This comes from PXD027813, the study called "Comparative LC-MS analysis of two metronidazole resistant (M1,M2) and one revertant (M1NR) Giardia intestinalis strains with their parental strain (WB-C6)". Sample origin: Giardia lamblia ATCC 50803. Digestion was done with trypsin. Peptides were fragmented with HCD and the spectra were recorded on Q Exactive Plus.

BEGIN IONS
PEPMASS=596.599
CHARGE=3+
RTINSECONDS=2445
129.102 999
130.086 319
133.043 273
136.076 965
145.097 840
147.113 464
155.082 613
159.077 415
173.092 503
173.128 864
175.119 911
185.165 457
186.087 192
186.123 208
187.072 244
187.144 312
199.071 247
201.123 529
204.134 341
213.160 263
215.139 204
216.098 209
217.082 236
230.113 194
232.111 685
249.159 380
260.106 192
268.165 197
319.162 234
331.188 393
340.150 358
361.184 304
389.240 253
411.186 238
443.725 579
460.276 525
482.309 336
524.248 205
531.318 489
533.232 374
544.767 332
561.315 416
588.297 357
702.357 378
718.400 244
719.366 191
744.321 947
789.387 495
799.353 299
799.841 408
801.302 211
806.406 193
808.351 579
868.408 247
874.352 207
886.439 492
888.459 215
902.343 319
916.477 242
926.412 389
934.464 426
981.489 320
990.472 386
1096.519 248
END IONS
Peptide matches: {"TAQGEEYTPSGGNIADR and a sodium ion in place of a proton (+21.982 Da), position not fixed by the fragments": "90%"}
Protein: protein disulfide-isomerase (GL50803_009413, E2RTZ3) | Species: Giardia intestinalis | Precursor neutral mass: 1786.775 Da
Assignments:
ion	m/z
y1 +R	175.12
y3 +AD	361.18
y7	702.36
y8 +S	789.39
y9 +P	886.44
y9++	443.73
y14++	744.32
y15++ +Q	808.35
b2 +TA	173.09
b7	801.30
b8 +T	902.34
y15-H2O++	799.35
y15-NH3++	799.84
b2-H2O	155.08
a2	145.10
a8	874.35
immonium Y	136.08